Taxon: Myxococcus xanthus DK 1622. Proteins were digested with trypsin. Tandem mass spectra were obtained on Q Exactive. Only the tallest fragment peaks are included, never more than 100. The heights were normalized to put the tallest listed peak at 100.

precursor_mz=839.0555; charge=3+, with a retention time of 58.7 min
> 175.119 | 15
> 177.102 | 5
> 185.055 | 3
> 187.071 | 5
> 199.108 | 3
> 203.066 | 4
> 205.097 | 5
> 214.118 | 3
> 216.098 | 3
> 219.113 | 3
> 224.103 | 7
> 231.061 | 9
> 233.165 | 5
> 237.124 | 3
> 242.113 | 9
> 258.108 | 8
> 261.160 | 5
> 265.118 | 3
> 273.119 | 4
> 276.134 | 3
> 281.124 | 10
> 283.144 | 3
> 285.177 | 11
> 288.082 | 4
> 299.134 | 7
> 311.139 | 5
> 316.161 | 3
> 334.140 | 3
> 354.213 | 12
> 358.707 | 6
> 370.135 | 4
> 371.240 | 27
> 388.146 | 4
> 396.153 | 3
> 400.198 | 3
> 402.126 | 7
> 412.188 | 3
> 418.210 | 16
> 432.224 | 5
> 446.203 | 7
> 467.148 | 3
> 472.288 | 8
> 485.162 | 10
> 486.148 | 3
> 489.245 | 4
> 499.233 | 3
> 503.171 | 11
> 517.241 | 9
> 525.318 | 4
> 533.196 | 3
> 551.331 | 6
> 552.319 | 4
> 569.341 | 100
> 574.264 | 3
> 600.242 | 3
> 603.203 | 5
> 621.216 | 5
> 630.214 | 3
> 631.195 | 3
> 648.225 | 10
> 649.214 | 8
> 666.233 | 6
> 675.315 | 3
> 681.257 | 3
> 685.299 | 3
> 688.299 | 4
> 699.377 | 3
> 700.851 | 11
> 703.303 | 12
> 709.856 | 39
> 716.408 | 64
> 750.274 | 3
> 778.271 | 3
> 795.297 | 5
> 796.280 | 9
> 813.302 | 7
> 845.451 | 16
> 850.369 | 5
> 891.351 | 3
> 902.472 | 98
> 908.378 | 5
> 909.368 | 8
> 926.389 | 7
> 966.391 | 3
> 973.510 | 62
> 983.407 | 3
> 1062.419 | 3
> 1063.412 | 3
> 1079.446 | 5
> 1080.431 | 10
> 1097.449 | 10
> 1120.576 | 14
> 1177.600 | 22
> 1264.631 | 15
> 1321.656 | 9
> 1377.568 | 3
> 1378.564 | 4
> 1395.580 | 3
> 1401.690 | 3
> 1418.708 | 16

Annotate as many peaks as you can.
569.341 → y5
902.472 → y8
716.408 → y6
973.510 → y9
709.856 → y14^2
371.240 → y3
1177.600 → y11
845.451 → y7
1418.708 → y14
175.119 → y1
1264.631 → y12
1120.576 → y10
354.213 → y3-NH3
700.851 → y14-H2O^2
503.171 → b5
285.177 → y5^2
485.162 → b5-H2O
648.225 → b6-H2O
1080.431 → b10-NH3
1097.449 → b10
242.113 → int(PGS)
796.280 → b7-NH3
231.061 → b2
1321.656 → y13
517.241 → int(PGSGFA)
472.288 → y4
909.368 → b8-NH3
649.214 → b6-NH3
258.108 → int(AGE)
299.134 → int(PGSG)
224.103 → int(PGS-H2O)
402.126 → b4
446.203 → int(PGSGF)
813.302 → b7
926.389 → b8
358.707 → y6^2
666.233 → b6
551.331 → y5-H2O
908.378 → b8-H2O
205.097 → int(GF)
795.297 → b7-H2O
233.165 → int(FL-CO)
1079.446 → b10-H2O
261.160 → int(FL)
177.102 → int(GF-CO)
432.224 → int(FLGN)
187.071 → int(GE)
311.139 → int(YF)
552.319 → y5-NH3
388.146 → int(DGNT)
288.082 → b3
203.066 → a2
273.119 → int(GNT)
1378.564 → b14-NH3
486.148 → b5-NH3
216.098 → int(NT)
966.391 → b9-NH3
412.188 → int(TYF)
699.377 → y6-NH3
1395.580 → b14
983.407 → b9
1401.690 → y14-NH3
199.108 → int(PT)
283.144 → int(YF-CO)
276.134 → int(GFA)
237.124 → int(TY-CO)
1377.568 → b14-H2O
219.113 → int(FA)
265.118 → int(TY)
334.140 → int(GEF)

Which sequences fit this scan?
DDGNTYFLGNPGSGFAGEFPTPVR, 0.99

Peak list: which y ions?
y1, y3, y4, y5, y6, y7, y8, y9, y10, y11, y12, y13 and y14.

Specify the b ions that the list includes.
b2, b3, b4, b5, b6, b7, b8, b9, b10 and b14.